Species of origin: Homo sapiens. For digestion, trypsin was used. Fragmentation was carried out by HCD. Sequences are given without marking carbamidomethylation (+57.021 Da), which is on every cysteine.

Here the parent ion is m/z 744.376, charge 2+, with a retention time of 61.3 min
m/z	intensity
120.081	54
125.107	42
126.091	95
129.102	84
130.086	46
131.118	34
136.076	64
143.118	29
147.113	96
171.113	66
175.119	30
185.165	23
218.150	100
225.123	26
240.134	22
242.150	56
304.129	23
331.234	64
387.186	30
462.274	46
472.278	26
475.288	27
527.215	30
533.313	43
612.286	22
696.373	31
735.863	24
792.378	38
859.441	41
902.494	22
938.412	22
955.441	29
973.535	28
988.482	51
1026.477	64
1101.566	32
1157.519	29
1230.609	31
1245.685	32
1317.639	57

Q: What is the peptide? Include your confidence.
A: (ac)-KSEIEYYAMLAK
ID confidence: secure, 99%
Other possibilities: none

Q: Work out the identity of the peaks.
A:
* 129.102 = y1-H2O
* 130.086 = y1-NH3
* 136.076 = immonium Y
* 143.118 = a1
* 147.113 = y1
* 171.113 = b1
* 218.150 = y2
* 240.134 = b2-H2O
* 331.234 = y3
* 387.186 = b3
* 462.274 = y4
* 527.215 = internal-EYYA
* 533.313 = y5
* 612.286 = b5-NH3
* 696.373 = y6
* 735.863 = prec-NH3 2+
* 792.378 = b6
* 859.441 = y7
* 938.412 = b7-NH3
* 955.441 = b7
* 988.482 = y8
* 1026.477 = b8
* 1101.566 = y9
* 1157.519 = b9
* 1230.609 = y10
* 1317.639 = y11

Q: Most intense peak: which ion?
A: That's y2 at m/z 218.150, in other words the last 2 residues (AK), charge 1+.